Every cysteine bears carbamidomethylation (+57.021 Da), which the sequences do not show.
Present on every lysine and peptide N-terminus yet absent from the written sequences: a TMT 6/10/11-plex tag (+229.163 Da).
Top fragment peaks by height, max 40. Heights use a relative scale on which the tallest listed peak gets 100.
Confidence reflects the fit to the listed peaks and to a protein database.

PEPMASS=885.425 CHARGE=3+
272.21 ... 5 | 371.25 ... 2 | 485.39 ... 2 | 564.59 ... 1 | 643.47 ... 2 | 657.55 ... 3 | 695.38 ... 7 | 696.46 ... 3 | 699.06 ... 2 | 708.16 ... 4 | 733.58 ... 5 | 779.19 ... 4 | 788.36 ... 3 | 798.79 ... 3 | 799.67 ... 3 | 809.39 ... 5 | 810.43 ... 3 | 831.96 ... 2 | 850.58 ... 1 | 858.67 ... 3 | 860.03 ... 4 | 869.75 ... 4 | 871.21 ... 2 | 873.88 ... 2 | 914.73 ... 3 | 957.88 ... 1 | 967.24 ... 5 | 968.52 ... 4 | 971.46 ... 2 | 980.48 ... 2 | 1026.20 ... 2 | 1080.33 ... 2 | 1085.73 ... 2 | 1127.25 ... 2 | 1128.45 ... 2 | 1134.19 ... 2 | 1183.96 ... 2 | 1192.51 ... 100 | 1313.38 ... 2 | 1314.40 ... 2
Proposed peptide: VFCNM(ox)ETGETCISANPLNVPR [90%]
Modifications: oxidation on M5
Calculated mass: 2653.2501 Da
Bond coverage: 4 of 20
Protein's organism: Homo sapiens
Measured neutral mass: 2653.253 Da
Residues the ladder does not order: V1-E9, T10-A14, P16-V19, P20-R21
Labelled peaks:
* 272.21 = y2
* 695.38 = y6
* 809.39 = y7
* 1313.38 = b9
* 1192.51 = b19^2+
* 696.46 = y6 M+1
* 810.43 = y7 M+1
* 1314.40 = b9 M+1

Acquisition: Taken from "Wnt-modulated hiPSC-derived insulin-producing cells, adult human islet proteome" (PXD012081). Sampled organism(s): Homo sapiens. Conditions of this sample: run type: fraction series; material: hiPSC-derived pancreatic endocrine cells and adult pancreatic islets (mixed in TMT pool); extract: basic pH reversed-phase peptide fraction. Protease: trypsin. MS/MS on Orbitrap Fusion, fragmentation by CID. Fragment tolerance: 0.5 m/z.